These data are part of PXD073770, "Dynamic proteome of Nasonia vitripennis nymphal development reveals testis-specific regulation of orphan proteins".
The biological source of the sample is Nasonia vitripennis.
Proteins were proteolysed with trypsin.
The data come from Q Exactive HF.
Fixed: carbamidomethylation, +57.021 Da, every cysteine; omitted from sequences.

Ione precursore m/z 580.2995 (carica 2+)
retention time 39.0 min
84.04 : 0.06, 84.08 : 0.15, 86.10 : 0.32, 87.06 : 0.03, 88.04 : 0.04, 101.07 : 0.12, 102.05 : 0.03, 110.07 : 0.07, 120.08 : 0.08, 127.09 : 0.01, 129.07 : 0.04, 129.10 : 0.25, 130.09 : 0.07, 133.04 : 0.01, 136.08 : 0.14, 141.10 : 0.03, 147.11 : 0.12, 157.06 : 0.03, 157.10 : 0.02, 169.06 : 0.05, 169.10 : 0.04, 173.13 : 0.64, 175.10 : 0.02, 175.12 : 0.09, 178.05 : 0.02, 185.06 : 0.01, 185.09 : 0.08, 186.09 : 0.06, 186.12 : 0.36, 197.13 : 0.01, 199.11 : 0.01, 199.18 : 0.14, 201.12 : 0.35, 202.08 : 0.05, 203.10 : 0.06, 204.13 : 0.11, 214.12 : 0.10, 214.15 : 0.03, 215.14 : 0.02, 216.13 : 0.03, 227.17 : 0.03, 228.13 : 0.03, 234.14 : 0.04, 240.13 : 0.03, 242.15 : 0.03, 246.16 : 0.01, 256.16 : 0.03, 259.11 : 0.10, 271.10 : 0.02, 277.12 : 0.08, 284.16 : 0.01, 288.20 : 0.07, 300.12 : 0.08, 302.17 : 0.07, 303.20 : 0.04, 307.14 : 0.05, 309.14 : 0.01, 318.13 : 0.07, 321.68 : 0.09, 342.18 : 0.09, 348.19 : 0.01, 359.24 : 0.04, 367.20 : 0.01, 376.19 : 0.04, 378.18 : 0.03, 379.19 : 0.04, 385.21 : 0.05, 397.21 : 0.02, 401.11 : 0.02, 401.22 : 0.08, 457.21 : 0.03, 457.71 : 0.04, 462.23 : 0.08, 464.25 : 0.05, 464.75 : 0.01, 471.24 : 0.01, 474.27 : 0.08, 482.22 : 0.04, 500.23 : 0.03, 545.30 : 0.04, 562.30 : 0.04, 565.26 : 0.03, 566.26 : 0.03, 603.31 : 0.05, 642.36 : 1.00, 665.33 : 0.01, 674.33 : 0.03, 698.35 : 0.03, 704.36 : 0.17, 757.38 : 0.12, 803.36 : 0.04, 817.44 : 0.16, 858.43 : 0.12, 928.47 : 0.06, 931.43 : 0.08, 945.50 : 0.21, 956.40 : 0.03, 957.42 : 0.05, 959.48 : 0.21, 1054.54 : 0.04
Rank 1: SLTTDPGEIAR
Estimated confidence: 0.99
Other possibilities: none
Modifications: none | Elemental formula: C48H82N14O19 | Theoretical neutral mass: 1158.5881 Da | Precursor mass error: -3.1 ppm | Intensity explained: 46% | Backbone bonds with an ion: 8 of 10 | Taxon: Nasonia vitripennis | Observed mass: 1158.584 Da
Peaks accounted for:
y6 642.36
a2 173.13
b2 201.12
immonium L/I 86.10
y9 959.48
y7 757.38
y8 858.43
y1 175.12
y6 2+ 321.68
internal TT-H2O 185.09
internal TTD-H2O 300.12
b3 302.17
internal TTD 318.13
immonium E-H2O 84.04
internal TT 203.10
b4-H2O 385.21
y5 545.30
y3 359.24
immonium D 88.04
y10-H2O 1054.54
b5-H2O 500.23
immonium E 102.05
internal LT 215.14
internal PGEI 397.21
b3-H2O 284.16
y2 246.16
internal LT-H2O 197.13
y9-H2O 2+ 471.24
Likely interfering peptide: NVQLTEGEIR [z=2] - b2 214.12, y2 288.20, b3 342.18, y4 474.27, y5 603.31, y6 704.36, y7 817.44, y8 945.50